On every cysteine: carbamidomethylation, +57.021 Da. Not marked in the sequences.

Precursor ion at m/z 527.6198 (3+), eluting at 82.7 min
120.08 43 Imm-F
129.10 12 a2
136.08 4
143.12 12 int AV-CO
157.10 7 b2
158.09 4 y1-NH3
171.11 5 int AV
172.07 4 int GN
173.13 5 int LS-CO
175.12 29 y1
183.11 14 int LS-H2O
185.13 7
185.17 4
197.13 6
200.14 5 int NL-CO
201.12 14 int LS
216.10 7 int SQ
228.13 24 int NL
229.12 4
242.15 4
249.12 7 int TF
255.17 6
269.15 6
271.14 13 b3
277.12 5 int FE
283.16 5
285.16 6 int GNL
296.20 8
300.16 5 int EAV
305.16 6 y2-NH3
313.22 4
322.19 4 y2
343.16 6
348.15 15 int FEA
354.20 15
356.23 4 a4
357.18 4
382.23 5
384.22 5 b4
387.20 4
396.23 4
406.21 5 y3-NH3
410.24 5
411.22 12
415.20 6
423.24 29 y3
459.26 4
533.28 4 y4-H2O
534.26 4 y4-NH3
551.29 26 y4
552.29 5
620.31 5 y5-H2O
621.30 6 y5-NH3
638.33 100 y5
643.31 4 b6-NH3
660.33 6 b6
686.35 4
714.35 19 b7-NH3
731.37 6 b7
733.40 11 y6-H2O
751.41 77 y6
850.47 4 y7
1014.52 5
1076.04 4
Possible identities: {"VGNLFEAVLSQTFR": "confident"}
Modifications: none; Formula: C72H113N19O21; Calculated monoisotopic mass: 1579.8358 Da; Precursor error: +1.1 ppm; Matched intensity: 80%; Cleavages seen: 11 of 13; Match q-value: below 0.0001; Source protein: p-aminobenzoic acid synthase (PTTT1_LOCUS668, A0A8J9WYB4); Protein positions: 363-376; Neutral mass: 1579.838 Da; Residues the ladder does not order: V1-G2, F5-E6

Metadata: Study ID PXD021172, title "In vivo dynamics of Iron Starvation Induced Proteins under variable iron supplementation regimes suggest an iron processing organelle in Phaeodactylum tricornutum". The material is from Phaeodactylum tricornutum. Sample conditions: material: cells. Protease for the digest: trypsin. The instrument in this experiment was Q Exactive Plus.